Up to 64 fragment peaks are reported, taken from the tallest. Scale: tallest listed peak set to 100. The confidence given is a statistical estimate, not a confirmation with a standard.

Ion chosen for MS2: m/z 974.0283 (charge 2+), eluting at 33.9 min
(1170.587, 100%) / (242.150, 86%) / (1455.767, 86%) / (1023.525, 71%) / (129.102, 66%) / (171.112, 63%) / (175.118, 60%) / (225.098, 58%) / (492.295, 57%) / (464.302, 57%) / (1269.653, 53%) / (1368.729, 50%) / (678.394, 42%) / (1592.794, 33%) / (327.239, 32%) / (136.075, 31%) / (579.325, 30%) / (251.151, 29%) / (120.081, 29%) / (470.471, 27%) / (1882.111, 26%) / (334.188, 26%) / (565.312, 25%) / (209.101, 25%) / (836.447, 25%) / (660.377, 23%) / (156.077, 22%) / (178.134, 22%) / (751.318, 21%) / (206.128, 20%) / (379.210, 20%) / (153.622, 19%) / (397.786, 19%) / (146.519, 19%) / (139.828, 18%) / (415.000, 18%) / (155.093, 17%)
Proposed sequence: IGAIHSVVFGGFASGSLATR (confidence 99%)
Modifications: none
Precursor mass error: +2.4 ppm
Share of listed intensity explained: 68%
Neutral mass: 1946.042 Da
Order taken from the database: I1-G2, G10-A18
Fragment matches: 120.081 -> imm F, 171.112 -> b_2, 175.118 -> y_1, 225.098 -> int HS, 242.150 -> b_3, 251.151 -> int IH, 379.210 -> int GAIH, 464.302 -> a_5, 492.295 -> b_5, 579.325 -> b_6, 660.377 -> b_7-H2O, 678.394 -> b_7, 836.447 -> b_18(2+), 1023.525 -> y_11, 1170.587 -> y_12, 1269.653 -> y_13, 1368.729 -> y_14, 1455.767 -> y_15, 1592.794 -> y_16

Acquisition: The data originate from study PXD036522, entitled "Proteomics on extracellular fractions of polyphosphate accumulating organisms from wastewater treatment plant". Conditions of this sample: organism: polyphosphate accumulating organism enrichment (Ca. Accumulibacter, Dechloromonas); material: extracellular polymeric substances of enrichment biomass; treatment: 13C-acetate labelling; medium: mineral medium with acetate and yeast extract; setting: anaerobic-aerobic sequencing batch reactor, end of aerobic phase; extract: alkaline EPS extraction (0.1 M NaOH, 80 °C). Proteins were cut into peptides with trypsin. Mass spectrometer: Q Exactive. Fragmentation method: HCD.